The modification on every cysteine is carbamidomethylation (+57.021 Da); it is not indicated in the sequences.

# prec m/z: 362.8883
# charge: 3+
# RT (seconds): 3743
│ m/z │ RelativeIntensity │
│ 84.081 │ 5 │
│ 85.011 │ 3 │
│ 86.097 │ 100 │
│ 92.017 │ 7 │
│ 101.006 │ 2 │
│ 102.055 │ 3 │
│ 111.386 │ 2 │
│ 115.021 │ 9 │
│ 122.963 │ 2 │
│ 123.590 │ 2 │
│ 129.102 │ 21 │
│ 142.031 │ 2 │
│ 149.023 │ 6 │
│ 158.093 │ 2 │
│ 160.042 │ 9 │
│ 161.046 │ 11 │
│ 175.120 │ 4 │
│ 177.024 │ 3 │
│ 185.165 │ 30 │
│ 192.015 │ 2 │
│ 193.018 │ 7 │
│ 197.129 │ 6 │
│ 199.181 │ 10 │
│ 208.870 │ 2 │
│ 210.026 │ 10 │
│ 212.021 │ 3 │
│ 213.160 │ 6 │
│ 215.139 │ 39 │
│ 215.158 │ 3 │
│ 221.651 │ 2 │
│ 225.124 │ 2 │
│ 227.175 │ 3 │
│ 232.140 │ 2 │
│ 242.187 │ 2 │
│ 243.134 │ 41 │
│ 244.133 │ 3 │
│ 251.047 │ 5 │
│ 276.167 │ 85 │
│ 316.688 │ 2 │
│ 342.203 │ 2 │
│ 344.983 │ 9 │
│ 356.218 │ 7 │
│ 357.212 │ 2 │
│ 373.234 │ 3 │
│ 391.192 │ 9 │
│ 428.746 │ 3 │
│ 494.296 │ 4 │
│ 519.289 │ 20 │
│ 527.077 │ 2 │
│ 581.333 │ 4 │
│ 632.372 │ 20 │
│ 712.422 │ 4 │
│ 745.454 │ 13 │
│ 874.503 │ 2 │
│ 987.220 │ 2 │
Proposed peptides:
* VLEIIKDTR | secure, 99%
PTMs: none
Molecular formula: C48H87N13O15
Calculated monoisotopic mass: 1085.6445 Da
Precursor error: -1.3 ppm
Backbone bonds with an ion: 8 of 8
Protein: KOW domain-containing protein (CHLRE_07g330450v5, A0A2K3DJU3)
Taxon: Chlamydomonas reinhardtii
Annotation: Imm-K-NH3 at 84.081; Imm-L/I at 86.097; Imm-E at 102.055; y1-NH3 at 158.093; y1 at 175.120; a2 at 185.165; II-CO internal at 199.181; b2 at 213.160; LE-CO internal at 215.139; LE-H2O internal at 225.124; II internal at 227.175; IK internal at 242.187; LE internal at 243.134; y2 at 276.167; y5^2+ at 316.688; b3 at 342.203; LEI internal at 356.218; parent-NH3^3+ at 357.212; y6^2+ at 373.234; y3 at 391.192; y7-H2O^2+ at 428.746; y8^2+ at 494.296; y4 at 519.289; y5 at 632.372; y6 at 745.454; y7 at 874.503

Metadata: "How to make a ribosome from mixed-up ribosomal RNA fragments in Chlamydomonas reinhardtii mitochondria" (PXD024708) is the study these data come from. Material from Chlamydomonas reinhardtii was analysed. Methanol/ammonium acetate precipitation, DTT reduction, iodoacetamide alkylation, trypsin digestion; nanoLC (C18, 160 min gradient) on Q Exactive Plus, positive mode DDA, HCD top10. The proteins underwent trypsin digestion.